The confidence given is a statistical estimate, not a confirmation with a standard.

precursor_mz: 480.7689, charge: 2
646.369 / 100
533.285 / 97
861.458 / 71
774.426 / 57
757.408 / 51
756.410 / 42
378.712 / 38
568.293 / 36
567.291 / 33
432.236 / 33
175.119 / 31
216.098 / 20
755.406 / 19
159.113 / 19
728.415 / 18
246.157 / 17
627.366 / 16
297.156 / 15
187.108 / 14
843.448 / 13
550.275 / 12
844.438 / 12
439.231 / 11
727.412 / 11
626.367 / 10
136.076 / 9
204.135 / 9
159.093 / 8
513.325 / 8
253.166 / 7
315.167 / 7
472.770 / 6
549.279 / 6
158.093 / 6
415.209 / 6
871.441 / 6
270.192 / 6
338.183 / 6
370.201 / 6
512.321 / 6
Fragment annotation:
  175.119 y1
  246.157 y2
  432.236 y3
  533.285 y4
  646.369 y5
  774.426 y6
  861.458 y7
  187.108 b2
  315.167 b3
  158.093 y1-NH3
  415.209 y3-NH3
  756.410 y6-H2O
  757.408 y6-NH3
  378.712 y6-H2O^2
  843.448 y7-H2O
  844.438 y7-NH3
  297.156 b3-H2O
  159.113 a2
  216.098 internal SQ
  159.093 immonium W
Suggested sequence: VSQLTWAR (confidence 99%)
Formula: C43H69N13O12
Monoisotopic mass: 959.5189 Da
Matched intensity: 73%
Bond coverage: 7 of 7
Source protein: Poliovirus receptor (PVR, P15151)
Order taken from the database: none

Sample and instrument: The sample material stems from Homo sapiens. The peptide ions were fragmented by HCD.